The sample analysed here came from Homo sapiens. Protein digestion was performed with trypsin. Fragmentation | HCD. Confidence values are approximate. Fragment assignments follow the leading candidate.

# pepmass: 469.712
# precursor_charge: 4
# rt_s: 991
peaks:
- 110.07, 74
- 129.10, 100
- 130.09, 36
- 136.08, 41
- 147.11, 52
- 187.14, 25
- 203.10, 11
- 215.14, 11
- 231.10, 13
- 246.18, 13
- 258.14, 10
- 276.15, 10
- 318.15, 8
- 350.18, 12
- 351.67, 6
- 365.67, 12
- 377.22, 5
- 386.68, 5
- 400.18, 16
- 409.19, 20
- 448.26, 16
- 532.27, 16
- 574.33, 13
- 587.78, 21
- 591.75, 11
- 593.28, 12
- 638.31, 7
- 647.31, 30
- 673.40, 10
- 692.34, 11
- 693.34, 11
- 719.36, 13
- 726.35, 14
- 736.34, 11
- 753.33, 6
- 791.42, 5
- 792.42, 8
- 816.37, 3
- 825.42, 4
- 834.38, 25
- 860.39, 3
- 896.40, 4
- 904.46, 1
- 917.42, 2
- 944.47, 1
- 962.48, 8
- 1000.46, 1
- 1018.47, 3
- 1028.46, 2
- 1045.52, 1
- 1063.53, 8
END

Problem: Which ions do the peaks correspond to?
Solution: 110.07 = imm(H), 129.10 = y1-H2O, 130.09 = y1-NH3, 136.08 = imm(Y), 147.11 = y1, 203.10 = internal TE-CO, 231.10 = internal TE, 246.18 = y2, 276.15 = b2-H2O, 365.67 = b6^2, 377.22 = y3, 400.18 = b7-H2O^2, 409.19 = b7^2, 591.75 = b10^2, 593.28 = b5, 896.40 = y8

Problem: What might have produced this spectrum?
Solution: HRPSDHSYSDSTEMVK, 99%

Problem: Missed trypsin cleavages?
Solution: Zero missed sites.

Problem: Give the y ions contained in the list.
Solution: y1, y2, y3 and y8.